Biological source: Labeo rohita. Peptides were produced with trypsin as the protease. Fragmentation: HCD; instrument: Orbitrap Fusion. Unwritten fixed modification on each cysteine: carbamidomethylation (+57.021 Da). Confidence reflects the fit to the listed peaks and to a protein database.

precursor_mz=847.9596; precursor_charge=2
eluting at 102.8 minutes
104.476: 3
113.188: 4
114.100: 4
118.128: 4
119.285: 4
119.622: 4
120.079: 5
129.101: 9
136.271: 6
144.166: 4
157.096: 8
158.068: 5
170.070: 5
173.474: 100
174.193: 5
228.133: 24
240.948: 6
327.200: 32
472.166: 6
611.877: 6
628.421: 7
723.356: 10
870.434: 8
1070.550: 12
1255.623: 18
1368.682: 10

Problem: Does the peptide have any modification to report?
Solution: Yes, carbamylation on the N-terminus.

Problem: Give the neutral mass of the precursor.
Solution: The neutral mass is 1693.905 Da, from (m/z − 1.00728) × 2.

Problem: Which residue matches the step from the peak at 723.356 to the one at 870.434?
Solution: The match is phenylalanine (F): gap 147.078, residue mass 147.068.

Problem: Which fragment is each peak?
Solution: 120.079 (F immonium); 129.101 (a1); 157.096 (b1); 228.133 (b2); 327.200 (b3); 723.356 (y6); 870.434 (y7); 1070.550 (y9); 1255.623 (y11)

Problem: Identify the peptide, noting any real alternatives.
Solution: (+43.01)-IAVIGQSLFGQEVYK
Probability correct: 85%

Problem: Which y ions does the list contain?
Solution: y6, y7, y9 and y11.

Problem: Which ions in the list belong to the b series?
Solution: b1, b2 and b3.

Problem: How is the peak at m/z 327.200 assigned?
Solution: That peak, m/z 327.200, is b3: the first 3 residues (IAV), charge 1+.